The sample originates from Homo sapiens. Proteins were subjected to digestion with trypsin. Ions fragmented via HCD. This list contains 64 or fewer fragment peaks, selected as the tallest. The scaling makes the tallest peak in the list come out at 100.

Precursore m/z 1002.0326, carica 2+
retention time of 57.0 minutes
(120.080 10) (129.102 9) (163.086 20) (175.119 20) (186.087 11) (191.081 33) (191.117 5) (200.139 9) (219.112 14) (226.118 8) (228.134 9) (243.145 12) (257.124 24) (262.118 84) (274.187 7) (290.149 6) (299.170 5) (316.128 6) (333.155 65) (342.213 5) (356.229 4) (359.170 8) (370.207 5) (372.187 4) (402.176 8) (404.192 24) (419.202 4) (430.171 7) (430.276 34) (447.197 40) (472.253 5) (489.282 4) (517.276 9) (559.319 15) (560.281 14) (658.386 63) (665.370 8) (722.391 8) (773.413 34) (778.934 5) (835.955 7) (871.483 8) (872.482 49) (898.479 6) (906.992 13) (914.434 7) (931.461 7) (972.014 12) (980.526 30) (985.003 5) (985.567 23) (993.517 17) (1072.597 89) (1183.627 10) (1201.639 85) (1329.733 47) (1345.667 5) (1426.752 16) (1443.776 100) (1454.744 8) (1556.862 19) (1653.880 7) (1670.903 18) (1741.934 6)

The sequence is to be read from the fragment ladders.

The 2+ precursor at m/z 1002.0326 corresponds to a neutral mass of 2002.051 Da.

y ions: C-terminus first, starting mass water plus a proton (19.018):
y1 175.119: +156.101 = R
y2 274.187: +99.068 = V
y? 430.276: +156.089 = tentatively R, or G + V, order unknown
y? 559.319: +129.043 = E
y? 658.386: +99.067 = V
y? 773.413: +115.027 = D
y? 872.482: +99.069 = V
y? 985.567: +113.085 = L/I
y? 1072.597: +87.030 = S
y? 1201.639: +129.042 = E
y? 1329.733: +128.094 = K
y? 1443.776: +114.043 = N
y? 1556.862: +113.086 = L/I
y? 1670.903: +114.041 = N
y? 1741.934: +71.031 = A
Remainder from the last y ion to MH+: 261.12 = tentatively F + N, order unknown

Start at 1.007 (a proton) and follow the b series from the N-terminus:
b1 191.081: +190.074 = F with the terminal +43.01
b2 262.118: +71.037 = A
b3 333.155: +71.037 = A
b4 447.197: +114.042 = N
b5 560.281: +113.084 = L/I
b? 931.461: +371.180 = an open gap
b? 1345.667: +414.206 = an open gap

These singly charged ions give only part of the sequence: (+43.01)-FAANLNKESLVDVE[gap 156.089]VR. Leu and Ile weigh the same, so both are written L.

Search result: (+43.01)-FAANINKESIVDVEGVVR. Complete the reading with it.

156.089 Da is GV, whose residues add up to 156.090.
Calculated mass 2002.048 Da; observed 2002.051 Da.

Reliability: very high, 99%
Annotation:
1443.776  y13
1072.597  y10
1201.639  y11
262.118  b2
333.155  b3
658.386  y6
872.482  y8
1329.733  y12
447.197  b4
773.413  y7
430.276  y4
191.081  b1
257.124  int. AAN
985.567  y9
175.119  y1
163.086  a1
1556.862  y14
1670.903  y15
993.517  precursor-NH3++
559.319  y5
560.281  b5
906.992  y17++
243.145  int. NK
186.087  int. AN
1183.627  y11-H2O
120.080  immonium F
200.139  int. NI-CO
228.134  int. NI
665.370  y12++
722.391  y13++
430.171  b4-NH3
835.955  y15++
914.434  b8-NH3
1653.880  y15-NH3
931.461  b8
274.187  y2
1741.934  y16
898.479  y17-NH3++
370.207  int. AANI
299.170  int. ANI
778.934  y14++
1345.667  b12
356.229  y3-NH3
419.202  a4
372.187  int. NKE